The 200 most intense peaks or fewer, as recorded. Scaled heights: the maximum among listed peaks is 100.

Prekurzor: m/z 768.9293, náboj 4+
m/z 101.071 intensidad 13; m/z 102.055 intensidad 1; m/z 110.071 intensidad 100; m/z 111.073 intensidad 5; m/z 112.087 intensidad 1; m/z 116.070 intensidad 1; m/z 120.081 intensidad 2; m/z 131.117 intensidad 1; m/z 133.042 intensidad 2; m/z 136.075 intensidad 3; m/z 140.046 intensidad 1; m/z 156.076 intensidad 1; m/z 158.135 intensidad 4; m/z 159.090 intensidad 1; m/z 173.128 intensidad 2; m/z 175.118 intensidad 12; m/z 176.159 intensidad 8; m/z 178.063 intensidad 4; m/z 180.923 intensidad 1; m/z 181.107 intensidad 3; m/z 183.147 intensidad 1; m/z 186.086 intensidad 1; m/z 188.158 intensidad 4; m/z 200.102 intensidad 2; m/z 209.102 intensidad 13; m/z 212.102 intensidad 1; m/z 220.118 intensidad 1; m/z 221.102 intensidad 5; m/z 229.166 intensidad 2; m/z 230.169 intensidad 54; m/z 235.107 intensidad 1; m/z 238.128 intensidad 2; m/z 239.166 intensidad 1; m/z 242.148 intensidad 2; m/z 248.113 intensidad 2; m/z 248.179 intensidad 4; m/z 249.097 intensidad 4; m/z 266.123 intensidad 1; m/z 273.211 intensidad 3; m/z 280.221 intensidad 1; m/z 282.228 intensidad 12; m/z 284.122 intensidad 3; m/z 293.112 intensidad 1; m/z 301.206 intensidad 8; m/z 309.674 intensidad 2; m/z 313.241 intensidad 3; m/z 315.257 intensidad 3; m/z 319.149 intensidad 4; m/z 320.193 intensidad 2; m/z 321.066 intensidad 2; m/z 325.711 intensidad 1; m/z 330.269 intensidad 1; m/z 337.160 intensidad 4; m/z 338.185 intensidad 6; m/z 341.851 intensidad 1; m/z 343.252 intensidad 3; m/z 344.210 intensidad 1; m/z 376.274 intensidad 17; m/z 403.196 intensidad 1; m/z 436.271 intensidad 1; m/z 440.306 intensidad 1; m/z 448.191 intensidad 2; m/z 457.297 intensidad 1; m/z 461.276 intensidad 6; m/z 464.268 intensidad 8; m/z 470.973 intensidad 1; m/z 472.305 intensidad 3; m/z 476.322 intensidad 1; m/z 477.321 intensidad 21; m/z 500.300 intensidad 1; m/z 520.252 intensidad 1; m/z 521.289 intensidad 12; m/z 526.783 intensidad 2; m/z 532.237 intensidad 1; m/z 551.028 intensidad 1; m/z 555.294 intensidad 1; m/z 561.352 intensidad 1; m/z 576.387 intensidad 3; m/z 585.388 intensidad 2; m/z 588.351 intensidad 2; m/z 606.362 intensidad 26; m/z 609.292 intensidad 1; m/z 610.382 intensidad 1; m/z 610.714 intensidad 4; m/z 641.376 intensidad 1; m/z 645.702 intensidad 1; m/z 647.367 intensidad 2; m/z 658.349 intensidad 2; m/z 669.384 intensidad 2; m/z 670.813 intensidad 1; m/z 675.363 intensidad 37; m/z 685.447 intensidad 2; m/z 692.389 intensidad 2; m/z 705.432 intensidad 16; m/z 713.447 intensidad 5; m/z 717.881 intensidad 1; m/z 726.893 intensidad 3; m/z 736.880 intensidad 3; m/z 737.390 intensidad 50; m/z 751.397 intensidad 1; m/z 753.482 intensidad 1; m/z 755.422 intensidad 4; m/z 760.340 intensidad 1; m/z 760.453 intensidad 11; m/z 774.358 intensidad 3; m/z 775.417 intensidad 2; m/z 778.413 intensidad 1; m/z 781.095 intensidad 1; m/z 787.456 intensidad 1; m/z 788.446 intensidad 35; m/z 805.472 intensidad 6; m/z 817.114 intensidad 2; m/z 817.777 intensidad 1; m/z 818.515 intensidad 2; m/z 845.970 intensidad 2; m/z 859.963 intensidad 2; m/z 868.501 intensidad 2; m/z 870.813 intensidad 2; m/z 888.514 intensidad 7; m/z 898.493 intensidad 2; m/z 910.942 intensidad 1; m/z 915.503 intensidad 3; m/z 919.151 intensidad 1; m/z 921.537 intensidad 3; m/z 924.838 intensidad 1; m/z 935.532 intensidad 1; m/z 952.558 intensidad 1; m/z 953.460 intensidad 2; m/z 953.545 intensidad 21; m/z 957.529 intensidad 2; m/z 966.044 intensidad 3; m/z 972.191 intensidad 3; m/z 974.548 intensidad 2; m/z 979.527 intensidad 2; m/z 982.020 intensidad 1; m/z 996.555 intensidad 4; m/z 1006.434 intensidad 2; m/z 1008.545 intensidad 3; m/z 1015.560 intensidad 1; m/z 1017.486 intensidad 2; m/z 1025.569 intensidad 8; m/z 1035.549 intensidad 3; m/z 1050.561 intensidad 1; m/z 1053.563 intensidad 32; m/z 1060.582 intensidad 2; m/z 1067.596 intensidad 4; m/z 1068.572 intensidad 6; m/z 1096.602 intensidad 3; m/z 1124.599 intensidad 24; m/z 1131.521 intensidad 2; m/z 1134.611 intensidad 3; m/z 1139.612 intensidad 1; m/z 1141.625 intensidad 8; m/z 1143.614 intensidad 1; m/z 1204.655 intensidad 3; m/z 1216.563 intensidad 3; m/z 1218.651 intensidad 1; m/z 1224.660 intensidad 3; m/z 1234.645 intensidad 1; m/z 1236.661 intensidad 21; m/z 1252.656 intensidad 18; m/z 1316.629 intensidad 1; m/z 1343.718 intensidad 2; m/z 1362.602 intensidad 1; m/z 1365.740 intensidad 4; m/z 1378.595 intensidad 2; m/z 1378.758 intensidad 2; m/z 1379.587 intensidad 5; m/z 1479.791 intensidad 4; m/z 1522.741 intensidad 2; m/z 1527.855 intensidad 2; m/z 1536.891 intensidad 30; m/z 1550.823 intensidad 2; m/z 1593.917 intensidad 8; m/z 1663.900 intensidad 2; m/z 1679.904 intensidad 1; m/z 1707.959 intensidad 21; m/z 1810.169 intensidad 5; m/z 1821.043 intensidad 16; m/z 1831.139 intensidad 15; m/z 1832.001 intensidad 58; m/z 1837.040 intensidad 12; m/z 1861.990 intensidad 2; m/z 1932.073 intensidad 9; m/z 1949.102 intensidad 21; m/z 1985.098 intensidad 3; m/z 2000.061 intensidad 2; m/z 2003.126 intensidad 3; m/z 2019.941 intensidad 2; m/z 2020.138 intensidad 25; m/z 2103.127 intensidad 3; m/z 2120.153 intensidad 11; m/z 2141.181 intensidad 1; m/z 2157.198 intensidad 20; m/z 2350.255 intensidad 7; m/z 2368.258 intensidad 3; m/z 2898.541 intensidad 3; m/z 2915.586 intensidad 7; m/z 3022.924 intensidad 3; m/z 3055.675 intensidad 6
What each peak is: y1 at 376.27, y2 at 477.32, y2(2+) at 239.17, y3 at 606.36, y4 at 705.43, y6 at 953.55, y7 at 1068.57, y8 at 1139.61, y9 at 1236.66, y10 at 1593.92, y11 at 1707.96, y12 at 1821.04, y13 at 1949.10, y14 at 2020.14, y15 at 2157.20, y21(3+) at 924.84, b1 at 301.21, b2 at 464.27, b3 at 521.29, b5 at 675.36, b6 at 788.45, b8 at 1053.56, b9 at 1124.60, b10 at 1252.66, b11 at 1365.74, b12 at 1479.79, b13 at 1837.04, b16 at 2120.15, b16(2+) at 1060.58, b18 at 2368.26, y3-H2O at 588.35, y4-H2O(2+) at 344.21, y6-H2O at 935.53, y7-H2O at 1050.56, y9-H2O at 1218.65, y11-NH3(2+) at 845.97, y13-NH3 at 1932.07, y13-H2O(2+) at 966.04, y14-NH3 at 2003.13, y16-NH3(2+) at 1134.61, b7-H2O at 898.49, b8-H2O at 1035.55, b10-H2O at 1234.65, b16-NH3 at 2103.13, b18-H2O at 2350.26, a1 at 273.21, a2 at 436.27, a5 at 647.37, a6 at 760.45, a8 at 1025.57, a9 at 1096.60, a10 at 1224.66, internal HA-CO at 181.11, internal AQ at 200.10, internal HA at 209.10, internal GPG at 212.10, internal QH-CO at 238.13, internal LQ at 242.15, internal QH at 266.12, internal PAD at 284.12, internal QHA at 337.16, internal NK[TMT6plex] at 472.31, internal PADFT at 532.24, internal LNK[TMT6plex] at 585.39, internal K[TMT6plex]PAD at 641.38, internal QLNK[TMT6plex] at 713.45, immonium Q at 101.07, immonium E at 102.06, immonium H at 110.07, immonium F at 120.08, immonium Y at 136.08, cleaved tag at 230.17, immonium H isotope at 111.07
Peptide call: [TMT6plex]-AYGPGLQHAQLNK[TMT6plex]PADFTVETK[TMT6plex]
Assignment confidence: 99%
Calculated mass: 3071.7013 Da
Intensity explained: 62%
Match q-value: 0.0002
From protein: Calponin-homology (CH) domain-containing protein (NEMVEDRAFT_v1g239614, A7RNL3)
Order taken from the database: P4-G5, F17-T18

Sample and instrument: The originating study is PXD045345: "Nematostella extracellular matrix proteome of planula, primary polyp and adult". The sample under study is from Nematostella vectensis. Sample details: material: decellularized mesoglea (extracellular matrix). Proteins were digested with trypsin. For these measurements the instrument was Q Exactive.